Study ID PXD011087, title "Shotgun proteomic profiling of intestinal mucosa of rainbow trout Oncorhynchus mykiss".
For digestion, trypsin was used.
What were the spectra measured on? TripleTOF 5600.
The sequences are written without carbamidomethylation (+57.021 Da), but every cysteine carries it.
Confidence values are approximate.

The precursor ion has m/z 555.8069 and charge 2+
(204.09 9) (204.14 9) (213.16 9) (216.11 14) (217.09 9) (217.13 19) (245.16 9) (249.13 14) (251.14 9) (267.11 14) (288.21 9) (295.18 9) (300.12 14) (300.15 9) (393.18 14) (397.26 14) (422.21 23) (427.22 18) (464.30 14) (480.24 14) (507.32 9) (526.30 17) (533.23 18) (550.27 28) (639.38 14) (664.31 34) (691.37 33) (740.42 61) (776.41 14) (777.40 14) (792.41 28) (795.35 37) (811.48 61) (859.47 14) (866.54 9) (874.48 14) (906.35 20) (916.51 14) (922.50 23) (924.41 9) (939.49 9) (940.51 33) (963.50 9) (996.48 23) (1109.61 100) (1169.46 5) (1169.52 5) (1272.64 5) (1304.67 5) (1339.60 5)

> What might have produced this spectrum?
GLEATIEHIK
How sure: strong
Could also be: none found

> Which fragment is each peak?
300.15: b3 | 397.26: y3 | 526.30: y4 | 639.38: y5 | 740.42: y6 | 811.48: y7 | 922.50: y8-18 | 940.51: y8